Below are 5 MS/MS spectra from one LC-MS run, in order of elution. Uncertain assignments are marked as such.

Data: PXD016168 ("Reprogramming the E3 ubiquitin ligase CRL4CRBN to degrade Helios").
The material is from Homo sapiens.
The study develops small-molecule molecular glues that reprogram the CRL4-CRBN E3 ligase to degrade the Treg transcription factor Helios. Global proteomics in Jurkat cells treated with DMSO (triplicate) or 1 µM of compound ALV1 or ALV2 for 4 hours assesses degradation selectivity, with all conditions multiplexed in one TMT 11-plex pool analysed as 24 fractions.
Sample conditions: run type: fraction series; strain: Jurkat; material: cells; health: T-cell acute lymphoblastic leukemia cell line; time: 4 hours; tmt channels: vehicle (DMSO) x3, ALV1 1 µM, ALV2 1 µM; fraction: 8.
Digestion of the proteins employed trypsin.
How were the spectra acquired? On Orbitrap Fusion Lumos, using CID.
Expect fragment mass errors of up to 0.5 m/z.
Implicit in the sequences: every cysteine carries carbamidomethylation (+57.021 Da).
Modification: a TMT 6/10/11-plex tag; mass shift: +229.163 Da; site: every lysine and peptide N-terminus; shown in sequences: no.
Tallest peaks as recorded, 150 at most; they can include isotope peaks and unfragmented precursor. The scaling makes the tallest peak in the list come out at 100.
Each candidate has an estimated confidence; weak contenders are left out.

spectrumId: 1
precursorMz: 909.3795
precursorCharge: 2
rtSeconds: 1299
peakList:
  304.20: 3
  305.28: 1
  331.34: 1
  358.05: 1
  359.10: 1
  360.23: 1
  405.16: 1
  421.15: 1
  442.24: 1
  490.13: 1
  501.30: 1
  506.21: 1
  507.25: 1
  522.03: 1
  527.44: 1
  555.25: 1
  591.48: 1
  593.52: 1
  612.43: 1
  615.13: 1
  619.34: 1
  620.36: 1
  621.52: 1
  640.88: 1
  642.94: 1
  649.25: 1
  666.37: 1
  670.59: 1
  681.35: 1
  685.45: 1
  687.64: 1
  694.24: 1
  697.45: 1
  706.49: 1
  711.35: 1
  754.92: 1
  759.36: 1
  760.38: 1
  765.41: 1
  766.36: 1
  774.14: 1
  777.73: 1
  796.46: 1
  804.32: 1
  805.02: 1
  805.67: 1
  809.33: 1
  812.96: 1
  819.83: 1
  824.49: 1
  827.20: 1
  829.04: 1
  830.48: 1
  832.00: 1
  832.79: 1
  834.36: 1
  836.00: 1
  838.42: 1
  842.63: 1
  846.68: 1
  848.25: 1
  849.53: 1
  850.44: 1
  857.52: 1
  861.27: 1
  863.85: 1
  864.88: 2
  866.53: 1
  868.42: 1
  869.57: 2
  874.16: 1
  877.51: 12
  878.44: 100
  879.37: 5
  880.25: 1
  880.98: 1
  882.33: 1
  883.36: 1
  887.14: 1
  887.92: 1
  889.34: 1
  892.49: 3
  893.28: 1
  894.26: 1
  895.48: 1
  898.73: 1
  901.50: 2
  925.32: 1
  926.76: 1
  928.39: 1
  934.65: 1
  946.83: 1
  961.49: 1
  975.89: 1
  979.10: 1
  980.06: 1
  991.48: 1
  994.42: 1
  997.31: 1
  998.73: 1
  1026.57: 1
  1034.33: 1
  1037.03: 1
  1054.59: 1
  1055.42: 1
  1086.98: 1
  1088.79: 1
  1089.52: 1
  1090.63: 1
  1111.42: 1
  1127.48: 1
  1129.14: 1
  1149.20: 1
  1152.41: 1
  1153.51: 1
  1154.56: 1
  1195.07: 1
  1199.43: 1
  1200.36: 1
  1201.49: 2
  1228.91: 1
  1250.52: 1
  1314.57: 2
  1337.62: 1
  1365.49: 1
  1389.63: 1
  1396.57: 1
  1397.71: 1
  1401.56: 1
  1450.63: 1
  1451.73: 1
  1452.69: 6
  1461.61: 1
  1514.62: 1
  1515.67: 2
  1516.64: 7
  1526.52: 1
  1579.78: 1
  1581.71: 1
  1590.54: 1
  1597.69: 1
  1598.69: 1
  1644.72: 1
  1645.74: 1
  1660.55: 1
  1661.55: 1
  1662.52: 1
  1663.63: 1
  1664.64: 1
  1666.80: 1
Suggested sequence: EM[Oxidation]IGGCCVCSDER (0.60)
Measured neutral mass: 1816.744 Da
Fragment assignments: 304.20 (y2)

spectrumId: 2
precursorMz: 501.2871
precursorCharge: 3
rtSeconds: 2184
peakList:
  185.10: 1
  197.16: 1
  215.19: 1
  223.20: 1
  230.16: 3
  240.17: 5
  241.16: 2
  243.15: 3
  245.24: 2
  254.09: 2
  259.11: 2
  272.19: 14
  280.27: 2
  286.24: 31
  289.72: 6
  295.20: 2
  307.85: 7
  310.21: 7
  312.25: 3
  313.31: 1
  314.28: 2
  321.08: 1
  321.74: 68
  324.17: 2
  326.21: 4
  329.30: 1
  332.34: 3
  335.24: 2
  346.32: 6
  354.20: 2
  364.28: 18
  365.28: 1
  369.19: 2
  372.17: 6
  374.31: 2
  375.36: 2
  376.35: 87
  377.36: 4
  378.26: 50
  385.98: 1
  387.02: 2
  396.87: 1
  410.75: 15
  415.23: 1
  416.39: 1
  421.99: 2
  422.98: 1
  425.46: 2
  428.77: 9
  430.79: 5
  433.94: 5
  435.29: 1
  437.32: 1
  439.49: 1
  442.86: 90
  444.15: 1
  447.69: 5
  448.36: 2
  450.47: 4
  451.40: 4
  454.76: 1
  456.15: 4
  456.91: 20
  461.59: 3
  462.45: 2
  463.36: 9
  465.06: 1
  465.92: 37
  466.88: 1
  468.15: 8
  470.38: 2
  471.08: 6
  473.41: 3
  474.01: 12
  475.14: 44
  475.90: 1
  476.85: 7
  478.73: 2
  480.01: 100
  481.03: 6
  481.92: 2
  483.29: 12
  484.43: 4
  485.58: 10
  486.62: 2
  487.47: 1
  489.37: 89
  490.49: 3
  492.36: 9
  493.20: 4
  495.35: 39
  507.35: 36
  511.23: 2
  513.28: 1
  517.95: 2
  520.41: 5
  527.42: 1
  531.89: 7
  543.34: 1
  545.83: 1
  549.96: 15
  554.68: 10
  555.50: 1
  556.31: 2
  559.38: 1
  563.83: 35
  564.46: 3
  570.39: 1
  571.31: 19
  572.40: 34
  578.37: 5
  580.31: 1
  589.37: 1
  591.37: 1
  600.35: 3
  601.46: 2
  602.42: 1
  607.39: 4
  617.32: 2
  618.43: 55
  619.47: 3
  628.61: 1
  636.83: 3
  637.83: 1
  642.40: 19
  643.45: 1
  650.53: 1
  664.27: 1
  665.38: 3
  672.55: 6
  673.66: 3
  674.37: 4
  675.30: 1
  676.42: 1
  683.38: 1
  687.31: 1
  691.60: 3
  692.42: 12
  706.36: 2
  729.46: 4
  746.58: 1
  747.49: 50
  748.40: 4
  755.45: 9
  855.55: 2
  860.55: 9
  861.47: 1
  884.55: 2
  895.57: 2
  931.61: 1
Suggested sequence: M[Oxidation]GHALEEIK (0.99)
Calculated monoisotopic mass: 1500.8376 Da; Backbone bonds with an ion: 6 of 8; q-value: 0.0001; Measured neutral mass: 1500.839 Da
Fragment assignments: 286.24 (b3^2+) | 321.74 (b4^2+) | 374.31 (y4^2+) | 376.35 (y1) | 378.26 (b5^2+) | 430.79 (y5^2+) | 442.86 (b6^2+) | 489.37 (y2) | 490.49 (y2 isotope) | 495.35 (precursor-H2O^3+) | 507.35 (b7^2+) | 563.83 (b8^2+ or y8^2+) | 571.31 (b3) | 618.43 (y3) | 619.47 (y3 isotope) | 642.40 (b4) | 643.45 (b4 isotope) | 747.49 (y4) | 748.40 (y4 isotope) | 755.45 (b5) | 860.55 (y5) | 861.47 (y5 isotope)

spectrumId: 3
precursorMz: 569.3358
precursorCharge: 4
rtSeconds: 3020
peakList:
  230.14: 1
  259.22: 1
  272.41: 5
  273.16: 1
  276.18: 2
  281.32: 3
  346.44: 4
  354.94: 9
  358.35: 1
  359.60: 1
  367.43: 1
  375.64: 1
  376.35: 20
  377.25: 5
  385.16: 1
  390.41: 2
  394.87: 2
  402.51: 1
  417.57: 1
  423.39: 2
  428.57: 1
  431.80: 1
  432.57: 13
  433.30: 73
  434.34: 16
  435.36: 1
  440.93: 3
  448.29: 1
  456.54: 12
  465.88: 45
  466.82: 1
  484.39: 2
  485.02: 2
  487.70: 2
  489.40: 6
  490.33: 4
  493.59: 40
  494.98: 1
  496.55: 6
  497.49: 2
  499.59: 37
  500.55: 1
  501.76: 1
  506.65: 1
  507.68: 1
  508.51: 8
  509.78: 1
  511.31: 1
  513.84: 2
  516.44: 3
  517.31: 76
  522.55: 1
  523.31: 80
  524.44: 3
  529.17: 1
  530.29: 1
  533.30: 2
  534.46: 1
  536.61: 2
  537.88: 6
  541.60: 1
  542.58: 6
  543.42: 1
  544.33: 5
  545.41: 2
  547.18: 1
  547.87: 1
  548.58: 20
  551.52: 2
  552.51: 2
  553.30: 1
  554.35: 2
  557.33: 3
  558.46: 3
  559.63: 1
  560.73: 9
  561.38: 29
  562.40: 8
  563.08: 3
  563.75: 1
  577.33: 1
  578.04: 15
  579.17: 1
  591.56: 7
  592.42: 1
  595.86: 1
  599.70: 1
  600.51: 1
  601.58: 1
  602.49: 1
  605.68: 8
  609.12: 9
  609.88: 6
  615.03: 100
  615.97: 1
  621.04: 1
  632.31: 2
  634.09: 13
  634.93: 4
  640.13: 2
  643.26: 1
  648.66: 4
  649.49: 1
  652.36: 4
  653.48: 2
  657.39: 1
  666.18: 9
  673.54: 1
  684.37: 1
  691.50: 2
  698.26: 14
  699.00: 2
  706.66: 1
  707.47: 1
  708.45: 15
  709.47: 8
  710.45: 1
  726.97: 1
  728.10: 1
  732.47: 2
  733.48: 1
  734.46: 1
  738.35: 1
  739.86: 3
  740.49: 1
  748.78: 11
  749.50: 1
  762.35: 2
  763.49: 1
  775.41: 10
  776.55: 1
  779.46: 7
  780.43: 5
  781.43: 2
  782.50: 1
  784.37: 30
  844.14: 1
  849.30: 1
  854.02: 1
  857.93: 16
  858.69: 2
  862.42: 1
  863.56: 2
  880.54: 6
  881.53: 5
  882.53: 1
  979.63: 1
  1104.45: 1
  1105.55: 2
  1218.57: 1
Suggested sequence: KSEQLHNVTAFQGK (0.99)
Calculated monoisotopic mass: 2273.3101 Da; Backbone bonds with an ion: 8 of 13; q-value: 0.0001; Measured neutral mass: 2273.314 Da
Fragment assignments: 354.94 (y4^2+) | 376.35 (y1) | 377.25 (y1 isotope) | 433.30 (y2) | 434.34 (y2 isotope) | 465.88 (b8^3+) | 499.59 (b9^3+) | 523.31 (b10^3+ or b5^2+) | 544.33 (y3-NH3) | 545.41 (y3-NH3 isotope) | 561.38 (y3) | 562.40 (y3 isotope) | 591.56 (b6^2+) | 615.03 (b12^3+) | 634.09 (b13^3+) | 648.66 (b7^2+) | 691.50 (y4-NH3) | 698.26 (b8^2+) | 708.45 (y4) | 709.47 (y4 isotope) | 748.78 (b9^2+) | 779.46 (y5) | 784.37 (b10^2+) | 857.93 (b11^2+) | 863.56 (y6-NH3) | 880.54 (y6)

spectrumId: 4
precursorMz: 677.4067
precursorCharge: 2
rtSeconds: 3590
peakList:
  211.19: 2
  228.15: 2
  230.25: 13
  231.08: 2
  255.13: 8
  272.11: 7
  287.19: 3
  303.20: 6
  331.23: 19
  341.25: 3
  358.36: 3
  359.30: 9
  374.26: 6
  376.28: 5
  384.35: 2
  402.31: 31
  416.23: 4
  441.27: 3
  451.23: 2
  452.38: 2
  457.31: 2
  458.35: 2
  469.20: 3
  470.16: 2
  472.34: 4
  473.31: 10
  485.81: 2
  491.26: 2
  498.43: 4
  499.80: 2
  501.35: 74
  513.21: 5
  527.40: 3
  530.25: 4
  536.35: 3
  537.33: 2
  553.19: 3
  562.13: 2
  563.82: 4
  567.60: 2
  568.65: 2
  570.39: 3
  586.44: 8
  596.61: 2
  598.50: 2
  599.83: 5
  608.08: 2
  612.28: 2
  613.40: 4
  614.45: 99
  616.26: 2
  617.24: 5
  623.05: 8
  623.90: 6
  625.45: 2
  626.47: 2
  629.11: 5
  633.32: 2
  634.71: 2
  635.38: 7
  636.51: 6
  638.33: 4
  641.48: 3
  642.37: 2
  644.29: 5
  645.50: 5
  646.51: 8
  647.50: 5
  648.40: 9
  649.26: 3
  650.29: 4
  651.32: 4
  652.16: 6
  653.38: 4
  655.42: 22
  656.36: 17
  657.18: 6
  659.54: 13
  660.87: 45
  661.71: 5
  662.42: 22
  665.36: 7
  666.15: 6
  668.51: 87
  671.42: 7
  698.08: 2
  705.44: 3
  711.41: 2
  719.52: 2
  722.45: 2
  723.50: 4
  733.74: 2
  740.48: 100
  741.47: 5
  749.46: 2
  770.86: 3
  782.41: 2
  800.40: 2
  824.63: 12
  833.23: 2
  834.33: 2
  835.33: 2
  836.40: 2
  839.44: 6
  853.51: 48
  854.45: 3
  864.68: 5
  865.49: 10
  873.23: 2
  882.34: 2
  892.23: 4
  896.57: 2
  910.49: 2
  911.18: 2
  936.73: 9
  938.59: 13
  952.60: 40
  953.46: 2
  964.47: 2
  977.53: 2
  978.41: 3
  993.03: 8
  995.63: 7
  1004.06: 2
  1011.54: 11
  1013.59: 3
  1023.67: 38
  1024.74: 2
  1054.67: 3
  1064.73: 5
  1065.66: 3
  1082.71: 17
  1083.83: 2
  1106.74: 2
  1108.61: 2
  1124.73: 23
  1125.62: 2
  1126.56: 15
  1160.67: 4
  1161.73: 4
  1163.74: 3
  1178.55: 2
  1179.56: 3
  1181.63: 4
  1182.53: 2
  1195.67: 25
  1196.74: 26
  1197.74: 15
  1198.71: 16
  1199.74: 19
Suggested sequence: TAVIPINGSPR (0.99)
Calculated monoisotopic mass: 1352.7979 Da; Backbone bonds with an ion: 8 of 10; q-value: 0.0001; Measured neutral mass: 1352.799 Da
Fragment assignments: 272.11 (y2) | 303.20 (a1) | 331.23 (b1) | 341.25 (y3-H2O) | 359.30 (y3) | 374.26 (a2) | 402.31 (b2) | 416.23 (y4) | 473.31 (a3) | 501.35 (b3) | 530.25 (y5) | 586.44 (a4) | 614.45 (b4) | 668.51 (precursor-H2O^2+) | 722.45 (y7-H2O) | 740.48 (y7) | 741.47 (y7 isotope) | 824.63 (b6) | 853.51 (y8) | 854.45 (y8 isotope) | 938.59 (b7) | 952.60 (y9) | 953.46 (y9 isotope) | 995.63 (b8) | 1023.67 (y10) | 1024.74 (y10 isotope) | 1064.73 (b9-H2O) | 1082.71 (b9) | 1083.83 (b9 isotope) | 1161.73 (b10-H2O)

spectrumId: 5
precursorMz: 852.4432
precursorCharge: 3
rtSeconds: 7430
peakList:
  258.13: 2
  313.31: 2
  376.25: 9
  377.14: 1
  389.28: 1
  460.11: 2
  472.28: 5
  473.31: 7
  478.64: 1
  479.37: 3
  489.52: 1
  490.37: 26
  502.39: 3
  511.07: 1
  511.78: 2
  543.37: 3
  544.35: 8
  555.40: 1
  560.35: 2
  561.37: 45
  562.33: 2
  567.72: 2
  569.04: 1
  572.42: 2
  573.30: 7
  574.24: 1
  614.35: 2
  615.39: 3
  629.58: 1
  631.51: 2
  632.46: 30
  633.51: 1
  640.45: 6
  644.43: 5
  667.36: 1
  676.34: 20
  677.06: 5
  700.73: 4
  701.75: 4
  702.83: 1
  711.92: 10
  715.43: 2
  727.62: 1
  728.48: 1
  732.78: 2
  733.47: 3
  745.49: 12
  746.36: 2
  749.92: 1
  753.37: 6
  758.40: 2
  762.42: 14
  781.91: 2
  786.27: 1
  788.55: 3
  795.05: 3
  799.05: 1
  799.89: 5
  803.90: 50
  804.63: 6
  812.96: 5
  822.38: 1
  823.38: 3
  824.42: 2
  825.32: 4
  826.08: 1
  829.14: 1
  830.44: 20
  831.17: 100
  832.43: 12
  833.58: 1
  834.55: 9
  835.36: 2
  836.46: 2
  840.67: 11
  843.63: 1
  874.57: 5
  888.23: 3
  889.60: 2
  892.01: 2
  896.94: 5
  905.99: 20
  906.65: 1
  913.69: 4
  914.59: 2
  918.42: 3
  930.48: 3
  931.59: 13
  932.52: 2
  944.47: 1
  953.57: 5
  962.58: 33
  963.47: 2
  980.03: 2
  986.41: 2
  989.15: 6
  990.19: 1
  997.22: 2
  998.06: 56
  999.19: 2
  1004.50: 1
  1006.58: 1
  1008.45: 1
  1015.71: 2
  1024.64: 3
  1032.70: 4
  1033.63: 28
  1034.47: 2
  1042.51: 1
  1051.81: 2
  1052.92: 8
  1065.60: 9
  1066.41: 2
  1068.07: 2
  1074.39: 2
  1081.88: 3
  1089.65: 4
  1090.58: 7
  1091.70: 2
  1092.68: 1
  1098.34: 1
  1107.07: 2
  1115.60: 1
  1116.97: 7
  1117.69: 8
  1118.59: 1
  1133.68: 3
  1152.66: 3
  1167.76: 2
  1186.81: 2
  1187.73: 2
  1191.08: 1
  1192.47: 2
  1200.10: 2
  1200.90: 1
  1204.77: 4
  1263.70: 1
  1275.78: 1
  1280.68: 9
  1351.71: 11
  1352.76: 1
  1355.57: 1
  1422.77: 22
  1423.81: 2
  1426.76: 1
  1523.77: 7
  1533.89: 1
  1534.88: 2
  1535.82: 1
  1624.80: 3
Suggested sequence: GPNAAYDFSQAATTGELAANK (0.99)
Calculated monoisotopic mass: 2554.3069 Da; Backbone bonds with an ion: 15 of 20; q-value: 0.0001; Measured neutral mass: 2554.308 Da
Fragment assignments: 376.25 (y1) | 377.14 (y1 isotope) | 473.31 (y2-NH3) | 490.37 (y2) | 543.37 (y3-H2O) | 544.35 (y3-NH3) | 561.37 (y3) | 562.33 (y3 isotope) | 615.39 (y4-NH3) | 632.46 (y4) | 633.51 (y4 isotope) | 640.45 (b5) | 676.34 (b11^2+) | 711.92 (b12^2+) | 745.49 (y5) | 746.36 (y5 isotope) | 762.42 (b13^2+) | 803.90 (b14-H2O^2+) | 812.96 (b14^2+) | 832.43 (b15-H2O^2+) | 874.57 (y6) | 896.94 (b16-H2O^2+) | 905.99 (b16^2+) | 918.42 (b7) | 931.59 (y7) | 932.52 (y7 isotope) | 953.57 (b17-H2O^2+) | 962.58 (b17^2+) | 989.15 (b18-H2O^2+) | 998.06 (b18^2+) | 1015.71 (y8-NH3) | 1024.64 (b19-H2O^2+) | 1032.70 (y8) | 1033.63 (b19^2+) | 1065.60 (b8) | 1066.41 (b8 isotope) | 1090.58 (b20^2+) | 1133.68 (y9) | 1152.66 (b9) | 1204.77 (y10) | 1280.68 (b10) | 1351.71 (b11) | 1352.76 (b11 isotope) | 1422.77 (b12) | 1423.81 (b12 isotope) | 1523.77 (b13) | 1624.80 (b14)